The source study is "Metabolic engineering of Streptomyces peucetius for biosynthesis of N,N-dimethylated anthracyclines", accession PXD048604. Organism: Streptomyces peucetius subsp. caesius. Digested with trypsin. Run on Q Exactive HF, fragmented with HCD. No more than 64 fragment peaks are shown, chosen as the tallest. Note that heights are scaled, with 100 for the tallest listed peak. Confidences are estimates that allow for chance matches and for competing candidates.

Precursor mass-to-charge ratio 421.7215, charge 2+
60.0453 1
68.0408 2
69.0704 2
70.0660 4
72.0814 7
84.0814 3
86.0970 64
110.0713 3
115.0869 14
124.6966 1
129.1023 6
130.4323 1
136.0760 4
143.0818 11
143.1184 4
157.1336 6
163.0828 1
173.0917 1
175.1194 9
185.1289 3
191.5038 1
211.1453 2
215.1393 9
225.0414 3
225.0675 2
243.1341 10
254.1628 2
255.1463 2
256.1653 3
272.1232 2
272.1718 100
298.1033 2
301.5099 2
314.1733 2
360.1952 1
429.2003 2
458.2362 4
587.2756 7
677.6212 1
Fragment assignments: y_1 +R at 175.1194, y_2 +P at 272.1718, y_4 +AD at 458.2362, y_5 +E at 587.2756, b_2 +AA at 143.0818, b_3 +I at 256.1653, y_2-H2O at 254.1628, y_2-NH3 at 255.1463, a_2 at 115.0869, int AI-CO at 157.1336, int AI at 185.1289, int IE-CO at 215.1393, int IE at 243.1341, int AIE at 314.1733, int IEAD at 429.2003, imm P at 70.0660, imm L/I at 86.0970
Call: AAIEADPR
Match confidence: almost certain
Other candidates: none in contention
Mods: none | Elemental formula: C35H59N11O13 | Calculated monoisotopic mass: 841.4294 Da | Intensity explained: 83% | Protein: Ferritin-like domain-containing protein (OGH68_24130, A0ABY6IB73) | Organism: Streptomyces peucetius | Observed mass: 841.428 Da | Order not fixed by the main ion series: A5-D6